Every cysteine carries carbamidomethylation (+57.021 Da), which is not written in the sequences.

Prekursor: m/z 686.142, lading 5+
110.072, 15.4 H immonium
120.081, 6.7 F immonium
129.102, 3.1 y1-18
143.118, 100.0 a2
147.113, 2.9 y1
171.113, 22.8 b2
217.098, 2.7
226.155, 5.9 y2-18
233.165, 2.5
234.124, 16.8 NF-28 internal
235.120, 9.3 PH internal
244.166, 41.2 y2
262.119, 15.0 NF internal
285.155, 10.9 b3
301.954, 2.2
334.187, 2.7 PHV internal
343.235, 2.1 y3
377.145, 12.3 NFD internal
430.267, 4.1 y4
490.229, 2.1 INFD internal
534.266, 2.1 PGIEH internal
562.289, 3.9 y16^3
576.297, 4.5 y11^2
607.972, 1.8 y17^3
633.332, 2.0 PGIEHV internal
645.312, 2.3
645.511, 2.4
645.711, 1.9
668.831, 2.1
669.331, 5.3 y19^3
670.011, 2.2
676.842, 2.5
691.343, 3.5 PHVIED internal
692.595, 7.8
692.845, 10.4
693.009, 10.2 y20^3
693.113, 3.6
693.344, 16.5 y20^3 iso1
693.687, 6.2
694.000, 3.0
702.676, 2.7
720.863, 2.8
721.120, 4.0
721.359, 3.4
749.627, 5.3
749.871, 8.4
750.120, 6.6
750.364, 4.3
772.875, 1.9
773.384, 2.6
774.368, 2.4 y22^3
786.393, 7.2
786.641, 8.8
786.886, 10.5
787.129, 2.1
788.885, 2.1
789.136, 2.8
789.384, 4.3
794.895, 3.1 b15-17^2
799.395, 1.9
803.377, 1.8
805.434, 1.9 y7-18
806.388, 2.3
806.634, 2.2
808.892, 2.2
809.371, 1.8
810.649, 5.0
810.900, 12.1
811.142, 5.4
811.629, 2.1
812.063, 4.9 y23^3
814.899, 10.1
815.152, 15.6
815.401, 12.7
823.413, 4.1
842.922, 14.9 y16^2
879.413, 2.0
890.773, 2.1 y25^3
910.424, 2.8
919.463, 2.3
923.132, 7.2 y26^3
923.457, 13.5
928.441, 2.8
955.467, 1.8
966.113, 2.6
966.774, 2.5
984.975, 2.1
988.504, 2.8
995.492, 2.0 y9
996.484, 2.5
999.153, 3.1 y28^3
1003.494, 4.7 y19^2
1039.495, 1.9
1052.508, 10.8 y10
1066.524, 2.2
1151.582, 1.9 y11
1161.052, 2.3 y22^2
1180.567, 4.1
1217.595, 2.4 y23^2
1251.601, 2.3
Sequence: GINFDLPHVIEDAPSHPGIEHVGGDM(ox)FVSVPK 0.99
Elemental formula: C154H232N40O47S
Bond coverage: 18 of 31
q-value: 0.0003
Residues the ladder does not order: G1-I2, D5-L6, H8-V9, E11-D12, P14-S15, P17-H21, G24-V28

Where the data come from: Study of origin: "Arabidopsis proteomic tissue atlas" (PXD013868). The sample comes from Arabidopsis thaliana. Digestion was done with trypsin. Mass spectrometer Q Exactive HF, fragmentation HCD.